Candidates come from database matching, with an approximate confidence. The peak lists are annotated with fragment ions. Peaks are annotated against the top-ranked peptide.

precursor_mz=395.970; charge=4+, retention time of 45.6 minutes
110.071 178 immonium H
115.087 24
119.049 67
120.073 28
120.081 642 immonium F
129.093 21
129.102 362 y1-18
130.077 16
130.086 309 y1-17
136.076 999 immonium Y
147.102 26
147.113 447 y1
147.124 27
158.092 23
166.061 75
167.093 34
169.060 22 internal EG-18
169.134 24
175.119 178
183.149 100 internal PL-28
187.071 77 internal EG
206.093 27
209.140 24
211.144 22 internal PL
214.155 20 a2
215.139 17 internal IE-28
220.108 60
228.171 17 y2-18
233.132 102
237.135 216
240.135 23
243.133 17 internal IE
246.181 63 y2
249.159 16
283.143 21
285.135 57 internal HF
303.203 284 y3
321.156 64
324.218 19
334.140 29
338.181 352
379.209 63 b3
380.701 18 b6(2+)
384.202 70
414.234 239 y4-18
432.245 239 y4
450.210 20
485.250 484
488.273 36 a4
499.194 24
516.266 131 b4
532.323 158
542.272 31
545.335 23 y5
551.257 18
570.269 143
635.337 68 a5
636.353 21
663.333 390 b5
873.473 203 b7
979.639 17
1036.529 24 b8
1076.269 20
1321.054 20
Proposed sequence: [+57.0215]-ALHHFPLYIEGVK (75%)

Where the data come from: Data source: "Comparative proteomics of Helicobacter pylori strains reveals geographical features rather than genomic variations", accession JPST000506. The sample: organism: Helicobacter pylori. Proteolysis was carried out with trypsin.